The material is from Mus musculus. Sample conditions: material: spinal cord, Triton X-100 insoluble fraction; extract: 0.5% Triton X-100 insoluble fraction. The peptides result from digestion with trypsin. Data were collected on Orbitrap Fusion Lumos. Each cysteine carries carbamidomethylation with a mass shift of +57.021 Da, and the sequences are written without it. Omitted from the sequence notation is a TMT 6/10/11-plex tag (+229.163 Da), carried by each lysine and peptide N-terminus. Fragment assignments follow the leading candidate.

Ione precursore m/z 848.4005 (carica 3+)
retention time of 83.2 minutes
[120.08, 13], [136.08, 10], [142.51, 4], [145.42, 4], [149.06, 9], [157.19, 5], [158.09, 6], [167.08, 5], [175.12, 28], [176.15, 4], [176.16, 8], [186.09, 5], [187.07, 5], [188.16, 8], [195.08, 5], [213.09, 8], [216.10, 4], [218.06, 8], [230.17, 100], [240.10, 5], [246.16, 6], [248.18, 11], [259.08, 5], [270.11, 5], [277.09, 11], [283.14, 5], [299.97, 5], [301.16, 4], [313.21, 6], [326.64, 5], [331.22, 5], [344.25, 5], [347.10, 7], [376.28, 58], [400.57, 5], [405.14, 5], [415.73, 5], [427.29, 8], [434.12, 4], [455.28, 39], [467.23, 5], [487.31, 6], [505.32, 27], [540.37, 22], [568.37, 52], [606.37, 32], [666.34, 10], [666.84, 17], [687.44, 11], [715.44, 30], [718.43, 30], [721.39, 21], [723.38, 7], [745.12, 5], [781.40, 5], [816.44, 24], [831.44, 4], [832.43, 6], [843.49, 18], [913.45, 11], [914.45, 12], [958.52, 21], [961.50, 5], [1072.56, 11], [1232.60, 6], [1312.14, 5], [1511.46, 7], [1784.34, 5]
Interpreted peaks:
376.28 → y1 +K
505.32 → y2 +E
606.37 → y3 +T
721.39 → y4 +D
455.28 → b2 +PQ
568.37 → b3 +L
715.44 → b4 +F
843.49 → b5 +Q
958.52 → b6 +D
1072.56 → b7 +N
1232.60 → b8 +C
487.31 → y2-H2O
831.44 → y5-H2O
832.43 → y5-NH3
427.29 → a2
540.37 → a3
687.44 → a4
187.07 → internal GE
218.06 → internal CG
259.08 → internal EM(+15.99)-H2O
277.09 → internal EM(+15.99)
347.10 → internal CGE
405.14 → internal M(+15.99)EQ
120.08 → imm F
230.17 → tag ion
Best hit: PQLFQDNCGEM(+15.99)EQDTEK
ID confidence: high
Alternative assignments: -
Modifications: oxidation on M11 | Molecular formula: C100[13C]8H169N25[15N]2O39S2 | Error: +3.0 ppm | Explained intensity: 61% | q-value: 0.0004 | Neutral mass: 2542.180 Da | Stretches of unproven order: P1-Q2, G9-Q13